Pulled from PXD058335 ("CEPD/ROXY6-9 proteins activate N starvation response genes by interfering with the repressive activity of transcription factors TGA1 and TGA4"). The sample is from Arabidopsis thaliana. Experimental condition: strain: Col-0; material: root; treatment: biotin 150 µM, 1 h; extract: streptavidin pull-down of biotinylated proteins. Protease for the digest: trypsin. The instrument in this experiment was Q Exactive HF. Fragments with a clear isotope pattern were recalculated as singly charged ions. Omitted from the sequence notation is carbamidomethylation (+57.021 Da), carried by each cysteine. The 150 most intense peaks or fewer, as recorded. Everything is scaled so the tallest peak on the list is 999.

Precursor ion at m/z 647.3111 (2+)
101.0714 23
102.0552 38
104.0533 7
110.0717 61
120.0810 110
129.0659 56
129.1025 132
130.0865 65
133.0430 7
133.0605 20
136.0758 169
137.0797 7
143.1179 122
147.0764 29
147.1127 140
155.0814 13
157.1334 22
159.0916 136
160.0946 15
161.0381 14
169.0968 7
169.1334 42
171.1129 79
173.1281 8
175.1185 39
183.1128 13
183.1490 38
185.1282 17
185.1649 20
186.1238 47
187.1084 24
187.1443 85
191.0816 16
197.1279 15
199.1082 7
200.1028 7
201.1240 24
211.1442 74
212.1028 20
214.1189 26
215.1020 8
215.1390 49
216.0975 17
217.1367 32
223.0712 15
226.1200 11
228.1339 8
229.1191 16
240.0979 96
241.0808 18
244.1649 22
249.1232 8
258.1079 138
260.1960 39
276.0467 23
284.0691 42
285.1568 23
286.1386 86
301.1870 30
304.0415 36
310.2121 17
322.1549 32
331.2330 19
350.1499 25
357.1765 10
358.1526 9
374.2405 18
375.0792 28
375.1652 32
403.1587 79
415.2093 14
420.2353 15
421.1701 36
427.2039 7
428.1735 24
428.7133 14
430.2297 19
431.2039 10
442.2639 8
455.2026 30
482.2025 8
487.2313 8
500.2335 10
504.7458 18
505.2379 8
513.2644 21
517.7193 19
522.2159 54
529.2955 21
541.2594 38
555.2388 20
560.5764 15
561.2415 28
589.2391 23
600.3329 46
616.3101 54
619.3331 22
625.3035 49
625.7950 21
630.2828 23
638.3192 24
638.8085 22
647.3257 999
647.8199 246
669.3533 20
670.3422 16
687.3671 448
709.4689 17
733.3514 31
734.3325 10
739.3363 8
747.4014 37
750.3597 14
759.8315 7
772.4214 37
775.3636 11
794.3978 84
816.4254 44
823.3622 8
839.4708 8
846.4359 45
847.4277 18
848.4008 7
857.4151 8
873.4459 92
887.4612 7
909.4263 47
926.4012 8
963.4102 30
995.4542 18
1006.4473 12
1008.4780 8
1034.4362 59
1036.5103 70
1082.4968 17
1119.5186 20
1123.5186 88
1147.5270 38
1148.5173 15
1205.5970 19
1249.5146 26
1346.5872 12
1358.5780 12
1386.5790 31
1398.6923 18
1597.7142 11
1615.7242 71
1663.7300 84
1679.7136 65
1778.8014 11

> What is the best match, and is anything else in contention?
  EQYWPSENLK	0.99

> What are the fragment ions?
147.11 [y(1)]; 260.20 [y(2)]; 374.24 [y(3)]; 687.37 [y(6)]; 873.45 [y(7)]; 1036.51 [y(8)]; 258.11 [b(2)]; 421.17 [b(3)]; 129.10 [y(1)-H2O]; 130.09 [y(1)-NH3]; 669.35 [y(6)-H2O]; 670.34 [y(6)-NH3]; 428.71 [y(7)-NH3++]; 240.10 [b(2)-H2O]; 241.08 [b(2)-NH3]; 403.16 [b(3)-H2O]; 589.24 [b(4)-H2O]; 102.06 [a(1)]; 357.18 [internal-ENL]; 541.26 [internal-PSENL]; 101.07 [immonium Q]; 136.08 [immonium Y]; 159.09 [immonium W]; 137.08 [immonium Y isotope]; 160.09 [immonium W isotope]

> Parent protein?
GDP-mannose 3,5-epimerase (At5g28840, Q93VR3), residues 20 to 29.

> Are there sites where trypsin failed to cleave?
Count: 0.

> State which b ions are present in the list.
b2 and b3.